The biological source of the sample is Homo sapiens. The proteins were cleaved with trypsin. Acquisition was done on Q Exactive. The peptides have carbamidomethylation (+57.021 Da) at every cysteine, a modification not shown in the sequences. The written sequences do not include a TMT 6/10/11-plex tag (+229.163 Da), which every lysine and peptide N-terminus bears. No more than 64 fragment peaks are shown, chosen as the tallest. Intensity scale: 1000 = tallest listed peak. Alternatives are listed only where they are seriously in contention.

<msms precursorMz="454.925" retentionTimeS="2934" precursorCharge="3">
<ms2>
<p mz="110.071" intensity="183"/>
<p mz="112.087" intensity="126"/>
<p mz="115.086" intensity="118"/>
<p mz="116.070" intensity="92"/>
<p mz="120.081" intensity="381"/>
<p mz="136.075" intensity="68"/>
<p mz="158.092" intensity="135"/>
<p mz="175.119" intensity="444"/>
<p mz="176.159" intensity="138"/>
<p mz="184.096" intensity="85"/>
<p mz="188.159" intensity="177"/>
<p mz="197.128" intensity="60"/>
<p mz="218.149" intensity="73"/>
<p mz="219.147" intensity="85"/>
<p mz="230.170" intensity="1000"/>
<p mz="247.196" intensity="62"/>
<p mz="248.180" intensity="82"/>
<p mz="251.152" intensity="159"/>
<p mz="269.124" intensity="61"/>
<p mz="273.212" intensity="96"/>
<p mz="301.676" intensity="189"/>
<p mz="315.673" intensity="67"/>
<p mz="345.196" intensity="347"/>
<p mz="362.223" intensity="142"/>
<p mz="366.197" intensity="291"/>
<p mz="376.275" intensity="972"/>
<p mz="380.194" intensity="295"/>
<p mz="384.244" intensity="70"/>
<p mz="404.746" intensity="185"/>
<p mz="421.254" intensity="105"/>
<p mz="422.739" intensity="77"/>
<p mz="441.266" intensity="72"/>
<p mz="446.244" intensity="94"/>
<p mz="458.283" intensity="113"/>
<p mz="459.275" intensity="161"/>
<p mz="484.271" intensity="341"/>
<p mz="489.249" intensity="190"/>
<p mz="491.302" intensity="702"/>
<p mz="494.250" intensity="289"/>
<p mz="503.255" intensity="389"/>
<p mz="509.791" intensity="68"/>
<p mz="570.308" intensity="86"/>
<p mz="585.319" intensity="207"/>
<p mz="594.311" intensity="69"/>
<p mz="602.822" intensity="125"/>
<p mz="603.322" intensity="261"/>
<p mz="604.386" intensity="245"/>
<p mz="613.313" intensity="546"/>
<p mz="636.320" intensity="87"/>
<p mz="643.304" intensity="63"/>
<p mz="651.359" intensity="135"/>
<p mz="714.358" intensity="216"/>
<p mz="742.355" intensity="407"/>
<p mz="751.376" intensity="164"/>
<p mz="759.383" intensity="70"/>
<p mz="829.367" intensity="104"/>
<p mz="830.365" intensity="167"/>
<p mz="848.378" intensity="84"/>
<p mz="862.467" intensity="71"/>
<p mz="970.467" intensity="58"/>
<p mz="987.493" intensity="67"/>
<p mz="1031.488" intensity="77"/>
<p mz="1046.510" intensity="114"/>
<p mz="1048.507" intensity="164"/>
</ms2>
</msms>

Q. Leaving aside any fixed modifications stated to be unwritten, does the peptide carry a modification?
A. Yes. Reportable: deamidation on N1.

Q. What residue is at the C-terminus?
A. K, lysine.

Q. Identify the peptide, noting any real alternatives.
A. N[+0.9840]REELDK
Certainty: confident

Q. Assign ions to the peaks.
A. 376.275 y1 +K, 491.302 y2 +D, 604.386 y3 +L, 862.467 y5 +EE, 509.791 y6++ +R, 345.196 b1 +N[+0.9840], 251.152 b2++ +R, 315.673 b3++ +E, 759.383 b4 +E, 380.194 b4++, 987.493 b6 +LD, 494.250 b6++, 484.271 b2-NH3, 613.313 b3-NH3, 742.355 b4-NH3, 970.467 b6-NH3, 112.087 R-NH3 immonium, 230.170 tag ion

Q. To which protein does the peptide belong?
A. Keratin, type I cytoskeletal 18 (KRT18, P05783), residues 263 to 269; number of other genes with the same peptide: 1.

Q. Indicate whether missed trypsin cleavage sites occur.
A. 1, C-terminal to R2.

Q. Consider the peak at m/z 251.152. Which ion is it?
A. At m/z 251.152: b2++, corresponding to the first 2 residues (NR), charge 2+.

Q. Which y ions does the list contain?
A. y1, y2, y3, y5 and y6.